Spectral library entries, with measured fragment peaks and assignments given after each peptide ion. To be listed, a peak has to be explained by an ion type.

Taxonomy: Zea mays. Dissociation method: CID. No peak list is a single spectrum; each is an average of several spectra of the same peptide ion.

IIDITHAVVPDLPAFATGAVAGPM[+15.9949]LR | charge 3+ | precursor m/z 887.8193
[312.148, 0.06] "int. VPD"
[387.191, 0.16] "int. PAFA"
[488.239, 0.09] "int. PAFAT"
[494.252, 0.18] "int. PDLPA"
[525.308, 0.15] "y5-CH4SO+"
[532.284, 0.27] "y4+"
[589.303, 1.00] "y5+"
[596.343, 0.21] "y6-CH4SO+"
[641.315, 0.11] "int. PDLPAF"
[644.360, 0.11] "b12++"
[660.341, 0.92] "y6+"
[678.845, 0.14] "y14-H2O++"
[679.349, 0.20] "y14-NH3++"
[687.854, 0.29] "y14++"
[692.884, 0.16] "b13++"
[693.383, 0.20] "b6+"
[728.405, 0.14] "b14++"
[728.905, 0.19] "b14++ isotope"
[759.408, 0.51] "y7+"
[764.421, 0.15] "b7+"
[766.441, 0.11] "y8-CH4SO+"
[801.936, 0.34] "b15++"
[823.468, 0.20] "y9-CH4SO+"
[830.442, 0.26] "y8+"
[837.451, 0.13] "b16++"
[837.959, 0.20] "b16++ isotope"
[863.491, 0.29] "b8+"
[882.137, 0.18] "prec-NH3+++"
[907.484, 0.15] "b18-H2O++"
[907.984, 0.18] "b18-H2O++ isotope"
[952.001, 0.19] "b19++"
[952.504, 0.37] "b19++ isotope"
[962.554, 0.99] "b9+"
[988.515, 0.51] "y10+"
[995.544, 0.07] "y11-CH4SO+"
[1059.549, 0.20] "y11+"
[1060.553, 0.22] "y11+ isotope"
[1206.619, 0.07] "y12+"
[1207.623, 0.08] "y12+ isotope"
[1287.714, 0.27] "b12+"
[1455.801, 0.06] "b14+"
Estimated probability: 0.99

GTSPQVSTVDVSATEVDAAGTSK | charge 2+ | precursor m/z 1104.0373
[392.212, 0.25] "y4+"
[471.208, 0.28] "b5+"
[534.281, 0.34] "y6+"
[570.279, 0.70] "b6+"
[649.304, 0.32] "y7+"
[657.299, 0.54] "b7+"
[748.377, 0.38] "y8+"
[758.359, 0.33] "b8+"
[839.423, 0.31] "b9-H2O+"
[857.422, 0.58] "b9+"
[877.417, 0.13] "y9+"
[981.471, 1.00] "y20++"
[1024.989, 0.26] "y21++"
[1049.502, 0.31] "y11+"
[1071.521, 0.51] "b11+"
[1072.509, 0.22] "b11+ isotope"
[1095.016, 0.35] "prec-H2O++"
[1095.504, 0.42] "prec-NH3++"
[1136.534, 0.60] "y12+"
[1137.520, 0.45] "y12+ isotope"
[1235.589, 0.31] "y13+"
Estimated probability: 0.99

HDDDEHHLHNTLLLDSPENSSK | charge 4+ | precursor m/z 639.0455
[417.198, 0.10] "y4-H2O+"
[451.178, 0.25] "b11+++"
[483.138, 0.28] "b4+"
[564.257, 0.09] "y5+"
[568.721, 0.19] "b9++"
[625.744, 0.38] "b10++"
[661.306, 0.90] "y6+"
[667.257, 0.45] "b11-H2O++"
[676.261, 0.74] "b11++"
[723.807, 0.20] "b12-H2O++"
[732.804, 0.48] "b12++"
[733.302, 0.68] "b12++ isotope"
[748.338, 0.64] "y7+"
[749.232, 0.20] "b6+"
[789.345, 0.75] "b13++"
[863.362, 1.00] "y8+"
[886.296, 0.11] "b7+"
[976.448, 0.61] "y9+"
[1089.532, 0.25] "y10+"
Estimated probability: 0.99

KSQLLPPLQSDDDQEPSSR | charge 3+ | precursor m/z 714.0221
[436.252, 0.11] "int. PPLQ"
[446.227, 0.28] "y4+"
[457.261, 0.03] "b4+"
[523.276, 0.05] "int. PPLQS"
[542.357, 0.24] "a5+"
[546.814, 0.11] "b10++"
[552.340, 0.11] "b5-H2O+"
[570.354, 1.00] "b5+"
[575.276, 0.21] "y5+"
[638.298, 0.08] "int. PPLQSD"
[667.402, 0.20] "b6+"
[685.320, 0.04] "y6-H2O+"
[703.328, 0.30] "y6+"
[708.013, 0.10] "prec-H2O+++"
[708.342, 0.17] "prec-NH3+++"
[737.316, 0.10] "y13++"
[776.840, 0.22] "y14-H2O++"
[777.327, 0.13] "y14-NH3++"
[785.837, 0.69] "y14++"
[818.356, 0.18] "y7+"
[847.901, 0.05] "b15++"
[933.381, 0.06] "y8+"
[1048.394, 0.12] "y9+"
[1135.430, 0.21] "y10+"
[1263.500, 0.04] "y11+"
[1264.499, 0.06] "y11+ isotope"
Estimated probability: 0.99